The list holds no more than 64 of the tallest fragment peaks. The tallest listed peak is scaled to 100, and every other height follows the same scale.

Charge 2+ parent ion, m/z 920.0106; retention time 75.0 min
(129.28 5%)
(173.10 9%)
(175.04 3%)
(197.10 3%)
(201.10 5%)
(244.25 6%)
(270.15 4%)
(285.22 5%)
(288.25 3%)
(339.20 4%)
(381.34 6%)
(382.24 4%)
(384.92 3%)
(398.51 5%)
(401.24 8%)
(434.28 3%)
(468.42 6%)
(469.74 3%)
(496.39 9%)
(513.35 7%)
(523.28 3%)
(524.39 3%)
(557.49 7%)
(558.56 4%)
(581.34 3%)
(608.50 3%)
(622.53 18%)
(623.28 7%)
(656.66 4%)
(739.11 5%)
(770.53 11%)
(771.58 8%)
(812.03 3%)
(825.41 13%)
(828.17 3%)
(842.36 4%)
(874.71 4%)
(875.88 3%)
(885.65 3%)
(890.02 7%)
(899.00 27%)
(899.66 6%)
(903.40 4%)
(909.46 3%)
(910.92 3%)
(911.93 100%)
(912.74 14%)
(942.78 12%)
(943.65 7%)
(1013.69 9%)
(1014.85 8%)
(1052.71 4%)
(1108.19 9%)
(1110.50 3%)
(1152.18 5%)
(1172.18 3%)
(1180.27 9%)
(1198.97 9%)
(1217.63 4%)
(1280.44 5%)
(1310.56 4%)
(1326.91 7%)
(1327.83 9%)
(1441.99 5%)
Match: (+43.01)-KLLDQGQAGDNVGVLLR (80%) or other (20%)
Identified fragments:
(129.28 5%) <none>
(173.10 9%) <none>
(175.04 3%) <y1>
(197.10 3%) <none>
(201.10 5%) <none>
(244.25 6%) <none>
(270.15 4%) <none>
(285.22 5%) <b2>
(288.25 3%) <y2>
(339.20 4%) <none>
(381.34 6%) <b3-NH3>
(382.24 4%) <none>
(384.92 3%) <none>
(398.51 5%) <b3>
(401.24 8%) <y3>
(434.28 3%) <none>
(468.42 6%) <none>
(469.74 3%) <none>
(496.39 9%) <b4-NH3>
(513.35 7%) <b4>
(523.28 3%) <none>
(524.39 3%) <none>
(557.49 7%) <y5>
(558.56 4%) <none>
(581.34 3%) <none>
(608.50 3%) <none>
(622.53 18%) <none>
(623.28 7%) <none>
(656.66 4%) <y6>
(739.11 5%) <none>
(770.53 11%) <y7>
(771.58 8%) <none>
(812.03 3%) <none>
(825.41 13%) <none>
(828.17 3%) <none>
(842.36 4%) <none>
(874.71 4%) <none>
(875.88 3%) <none>
(885.65 3%) <y8>
(890.02 7%) <none>
(899.00 27%) <none>
(899.66 6%) <none>
(903.40 4%) <none>
(909.46 3%) <none>
(910.92 3%) <none>
(911.93 100%) <precursor-NH3 2+>
(912.74 14%) <none>
(942.78 12%) <y9>
(943.65 7%) <y9 isotope>
(1013.69 9%) <y10>
(1014.85 8%) <none>
(1052.71 4%) <b10-NH3>
(1108.19 9%) <none>
(1110.50 3%) <none>
(1152.18 5%) <none>
(1172.18 3%) <none>
(1180.27 9%) <none>
(1198.97 9%) <y12>
(1217.63 4%) <none>
(1280.44 5%) <none>
(1310.56 4%) <none>
(1326.91 7%) <y13>
(1327.83 9%) <none>
(1441.99 5%) <y14>

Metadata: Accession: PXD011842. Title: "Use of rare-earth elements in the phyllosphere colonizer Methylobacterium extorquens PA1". The analysed material came from Methylorubrum extorquens PA1. Conditions of this sample: strain: PA1; material: bacterial cells. Protease used: trypsin. The instrument in this experiment was Orbitrap Fusion; ions were fragmented by HCD. MS2 resolution: low (0.5 m/z tolerance).